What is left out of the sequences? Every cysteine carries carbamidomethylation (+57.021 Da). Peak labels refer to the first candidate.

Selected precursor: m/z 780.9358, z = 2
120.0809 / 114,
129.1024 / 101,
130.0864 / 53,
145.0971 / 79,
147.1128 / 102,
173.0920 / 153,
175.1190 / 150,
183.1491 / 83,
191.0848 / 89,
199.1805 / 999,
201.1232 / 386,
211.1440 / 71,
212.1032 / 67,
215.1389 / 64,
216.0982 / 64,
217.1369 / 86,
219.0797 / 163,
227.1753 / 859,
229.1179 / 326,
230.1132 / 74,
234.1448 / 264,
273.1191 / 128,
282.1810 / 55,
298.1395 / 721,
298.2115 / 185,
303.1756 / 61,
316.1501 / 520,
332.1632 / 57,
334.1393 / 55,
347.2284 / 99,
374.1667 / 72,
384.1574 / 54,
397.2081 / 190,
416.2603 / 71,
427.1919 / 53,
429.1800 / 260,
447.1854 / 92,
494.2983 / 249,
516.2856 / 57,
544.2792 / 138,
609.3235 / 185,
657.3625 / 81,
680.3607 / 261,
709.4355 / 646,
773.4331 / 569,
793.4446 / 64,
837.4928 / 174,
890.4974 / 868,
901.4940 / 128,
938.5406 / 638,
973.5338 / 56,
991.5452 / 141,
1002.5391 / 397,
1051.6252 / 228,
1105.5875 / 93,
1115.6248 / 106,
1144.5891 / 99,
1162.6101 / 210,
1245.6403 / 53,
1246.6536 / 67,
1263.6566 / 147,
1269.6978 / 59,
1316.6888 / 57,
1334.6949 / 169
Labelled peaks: 147.1128 [y1 +K], 234.1448 [y2 +S], 347.2284 [y3 +L], 494.2983 [y4 +F], 609.3235 [y5 +D], 680.3607 [y6 +A], 793.4446 [y7 +I], 890.4974 [y8 +P], 991.5452 [y9 +T], 1105.5875 [y10 +N], 1162.6101 [y11 +G], 1263.6566 [y12 +T], 1334.6949 [y13 +A], 227.1753 [b2 +LL], 298.2115 [b3 +A], 129.1024 [y1-H2O], 130.0864 [y1-NH3], 973.5338 [y9-H2O], 1144.5891 [y11-H2O], 1245.6403 [y12-H2O], 1316.6888 [y13-H2O], 199.1805 [a2], 145.0971 [int(AT-CO)], 173.0920 [int(AT)], 183.1491 [int(PI-CO)], 201.1232 [int(LS)], 211.1440 [int(PI)], 212.1032 [int(ATG-H2O)], 216.0982 [int(NT)], 230.1132 [int(ATG)], 273.1191 [int(TGN)], 282.1810 [int(PIA)], 334.1393 [int(ADF)], 374.1667 [int(TGNT)], 397.2081 [int(PIAD)], 544.2792 [int(PIADF)], 657.3625 [int(PIADFL)], 120.0809 [immonium F], 1246.6536 [y12-H2O isotope]
Call: LLATGNTPIADFLSK
Conf.: confident
Lower-ranked matches: none found
Mods: none; Backbone bonds with an ion: 13 of 14; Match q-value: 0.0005; Measured neutral mass: 1559.857 Da; Order not shown by the fragments: none

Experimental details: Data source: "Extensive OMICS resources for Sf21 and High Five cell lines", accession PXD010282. Organisms in this study: Spodoptera frugiperda and Trichoplusia ni. Experimental condition: strain: Sf21; material: cells; extract: tryptic peptides, high pH reversed-phase prefractionated; method: MaxQuant Andromeda peak list, HCD FTMS. The proteins were cleaved with trypsin. Where isotope peaks gave a fragment's charge, it was converted to its singly charged m/z.